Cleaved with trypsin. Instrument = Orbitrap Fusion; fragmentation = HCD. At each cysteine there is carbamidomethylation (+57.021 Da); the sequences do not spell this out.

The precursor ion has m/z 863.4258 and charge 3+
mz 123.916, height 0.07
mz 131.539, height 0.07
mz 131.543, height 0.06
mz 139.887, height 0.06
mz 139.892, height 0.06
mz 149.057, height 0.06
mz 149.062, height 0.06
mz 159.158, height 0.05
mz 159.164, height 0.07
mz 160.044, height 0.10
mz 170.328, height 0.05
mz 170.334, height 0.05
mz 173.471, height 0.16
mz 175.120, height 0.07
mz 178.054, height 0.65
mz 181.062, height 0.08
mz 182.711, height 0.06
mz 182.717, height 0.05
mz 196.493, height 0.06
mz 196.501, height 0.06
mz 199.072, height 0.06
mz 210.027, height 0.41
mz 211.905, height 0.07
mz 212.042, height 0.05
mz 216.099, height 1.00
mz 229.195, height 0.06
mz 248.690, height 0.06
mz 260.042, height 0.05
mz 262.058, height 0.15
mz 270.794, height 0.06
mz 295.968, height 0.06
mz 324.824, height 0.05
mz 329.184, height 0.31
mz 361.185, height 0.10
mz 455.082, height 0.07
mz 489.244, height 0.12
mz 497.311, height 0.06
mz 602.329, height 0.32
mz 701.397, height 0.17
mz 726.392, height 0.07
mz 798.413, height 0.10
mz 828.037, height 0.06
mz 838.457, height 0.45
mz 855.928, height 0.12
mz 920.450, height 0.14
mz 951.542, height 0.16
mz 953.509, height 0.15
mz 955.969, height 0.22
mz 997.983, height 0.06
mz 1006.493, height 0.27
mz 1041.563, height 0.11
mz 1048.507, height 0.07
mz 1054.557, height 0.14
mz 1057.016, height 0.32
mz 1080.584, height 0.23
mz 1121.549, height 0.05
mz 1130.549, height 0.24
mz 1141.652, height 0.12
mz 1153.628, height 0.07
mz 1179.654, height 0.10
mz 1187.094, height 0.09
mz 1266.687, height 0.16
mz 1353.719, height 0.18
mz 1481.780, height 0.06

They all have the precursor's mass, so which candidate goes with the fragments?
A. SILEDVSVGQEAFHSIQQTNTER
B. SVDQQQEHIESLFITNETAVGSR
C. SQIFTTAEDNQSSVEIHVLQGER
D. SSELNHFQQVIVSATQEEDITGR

It is C, SQIFTTAEDNQSSVEIHVLQGER.

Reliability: 99%
Assignments:
- 216.099: b2
- 838.457: y7
- 602.329: y5
- 1057.016: y19^2+
- 329.184: b3
- 1006.493: y18^2+
- 1130.549: y20^2+
- 1080.584: y9
- 955.969: y17^2+
- 1353.719: y12
- 701.397: y6
- 1266.687: y11
- 951.542: y8
- 920.450: y16^2+
- 489.244: y4
- 855.928: y15^2+
- 1179.654: y10
- 361.185: y3
- 798.413: y14^2+
- 1187.094: y21^2+
- 175.120: y1
- 1048.507: y19-17^2+
- 997.983: y18-17^2+
- 1481.780: y13
- 199.072: b2-17
- 1121.549: y20-18^2+